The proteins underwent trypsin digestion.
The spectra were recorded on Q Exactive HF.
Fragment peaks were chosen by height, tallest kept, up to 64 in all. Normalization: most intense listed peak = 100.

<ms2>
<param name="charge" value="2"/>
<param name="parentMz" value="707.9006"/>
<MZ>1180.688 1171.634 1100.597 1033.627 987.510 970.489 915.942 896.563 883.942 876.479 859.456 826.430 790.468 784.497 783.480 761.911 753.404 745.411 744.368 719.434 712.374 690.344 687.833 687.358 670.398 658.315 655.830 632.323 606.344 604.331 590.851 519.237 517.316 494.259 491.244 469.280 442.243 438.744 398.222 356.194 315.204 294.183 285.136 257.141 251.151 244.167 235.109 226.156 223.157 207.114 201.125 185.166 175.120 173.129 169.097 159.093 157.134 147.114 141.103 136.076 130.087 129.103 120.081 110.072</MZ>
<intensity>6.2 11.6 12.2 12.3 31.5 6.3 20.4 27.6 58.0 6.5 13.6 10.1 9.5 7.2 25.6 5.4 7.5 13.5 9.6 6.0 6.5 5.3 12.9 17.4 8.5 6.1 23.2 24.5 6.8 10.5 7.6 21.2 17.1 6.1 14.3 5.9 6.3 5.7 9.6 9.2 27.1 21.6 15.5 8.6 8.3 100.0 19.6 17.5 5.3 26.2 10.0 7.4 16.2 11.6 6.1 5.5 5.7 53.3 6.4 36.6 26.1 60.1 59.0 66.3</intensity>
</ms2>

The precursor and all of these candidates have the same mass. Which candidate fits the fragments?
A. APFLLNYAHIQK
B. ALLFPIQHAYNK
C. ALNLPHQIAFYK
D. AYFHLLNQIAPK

The answer is D, AYFHLLNQIAPK. b and y ions matched to peaks: 2 for A, 3 for B, 1 for C and 19 for D.

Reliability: 99%
Peak identities: y2 (244.167), imm(H) (110.072), y1-H2O (129.103), imm(F) (120.081), y1 (147.114), imm(Y) (136.076), b8 (987.510), y8 (896.563), y3 (315.204), a2 (207.114), y1-NH3 (130.087), y7 (783.480), b5 (632.323), b4 (519.237), b2 (235.109), y2-H2O (226.156), y9²⁺ (517.316), int(FH) (285.136), a4 (491.244), b7 (859.456), b6 (745.411), y9 (1033.627), b9 (1100.597), b10 (1171.634), a5 (604.331), int(FHL) (398.222), int(LNQ) (356.194), int(FH-CO) (257.141), y6 (670.398), int(HL) (251.151), y10²⁺ (590.851), int(AP-CO) (141.103), b8-NH3 (970.489), y10 (1180.688), int(AP) (169.097), b8²⁺ (494.259), int(LLNQ) (469.280), int(HL-CO) (223.157)